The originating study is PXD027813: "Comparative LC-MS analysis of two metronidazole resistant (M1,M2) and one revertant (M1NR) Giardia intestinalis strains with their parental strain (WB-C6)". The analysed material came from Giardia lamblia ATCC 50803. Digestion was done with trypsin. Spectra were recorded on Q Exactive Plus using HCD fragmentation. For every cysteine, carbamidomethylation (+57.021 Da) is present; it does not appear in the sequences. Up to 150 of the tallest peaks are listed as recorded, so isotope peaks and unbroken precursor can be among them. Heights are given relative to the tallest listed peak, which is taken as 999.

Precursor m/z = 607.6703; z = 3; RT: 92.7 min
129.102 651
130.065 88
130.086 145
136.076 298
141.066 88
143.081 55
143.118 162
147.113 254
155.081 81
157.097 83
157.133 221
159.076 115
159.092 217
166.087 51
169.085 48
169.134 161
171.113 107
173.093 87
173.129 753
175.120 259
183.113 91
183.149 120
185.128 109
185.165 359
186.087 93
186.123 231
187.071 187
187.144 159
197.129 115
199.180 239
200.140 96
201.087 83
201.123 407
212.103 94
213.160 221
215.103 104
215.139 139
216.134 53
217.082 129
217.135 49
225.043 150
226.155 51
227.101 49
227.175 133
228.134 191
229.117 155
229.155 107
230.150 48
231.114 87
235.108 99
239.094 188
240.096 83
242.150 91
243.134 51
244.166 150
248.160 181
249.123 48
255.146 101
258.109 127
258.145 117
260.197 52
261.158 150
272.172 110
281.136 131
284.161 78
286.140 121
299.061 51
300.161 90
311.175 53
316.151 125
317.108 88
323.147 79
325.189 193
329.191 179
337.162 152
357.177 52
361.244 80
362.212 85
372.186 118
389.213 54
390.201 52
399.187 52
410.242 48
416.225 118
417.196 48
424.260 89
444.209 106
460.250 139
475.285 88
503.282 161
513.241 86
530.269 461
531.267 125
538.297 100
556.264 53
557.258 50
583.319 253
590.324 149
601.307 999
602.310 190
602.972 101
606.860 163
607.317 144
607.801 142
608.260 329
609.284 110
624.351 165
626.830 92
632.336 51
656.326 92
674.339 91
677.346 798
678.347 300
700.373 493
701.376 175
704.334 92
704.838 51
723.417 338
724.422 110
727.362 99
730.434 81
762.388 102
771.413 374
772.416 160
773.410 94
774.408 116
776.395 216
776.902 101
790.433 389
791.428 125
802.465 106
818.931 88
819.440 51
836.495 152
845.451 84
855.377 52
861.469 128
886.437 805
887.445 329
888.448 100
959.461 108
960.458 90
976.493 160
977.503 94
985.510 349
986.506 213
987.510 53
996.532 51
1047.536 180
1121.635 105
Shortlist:
#1 GKNPVQVLVDAVANSGPR (0.99)
Molecular formula: C78H133N25O25; Calculated monoisotopic mass: 1819.9904 Da; Source protein: Ribosomal protein S5 (GL50803_0012981, A8BZD3); Position in protein: 91-108; Species: Giardia intestinalis; Neutral mass: 1819.989 Da; Termini: one end was not made by the enzyme
Peaks accounted for: 601.31 -> y6, 886.44 -> y9, 700.37 -> y7, 530.27 -> y5, 771.41 -> y8, 985.51 -> y10, 723.42 -> b7, 887.45 -> y9+i, 175.12 -> y1, 186.12 -> b2, 986.51 -> y10+i, 325.19 -> internal PVQ, 602.31 -> y6+i, 329.19 -> y3, 701.38 -> y7+i, 624.35 -> b6, 772.42 -> y8+i, 836.50 -> b8, 590.32 -> y12-18(2+), 531.27 -> y5+i, 286.14 -> internal VDA, 372.19 -> internal VANS, 416.23 -> y4, 272.17 -> y2, 724.42 -> b7+i, 1121.64 -> b11, 255.15 -> y2-17, 888.45 -> y9+2i, 242.15 -> internal AVA, 513.24 -> y5-17, 362.21 -> b7(2+), 987.51 -> y10+2i, 357.18 -> internal DAVA, 410.24 -> b8-17(2+)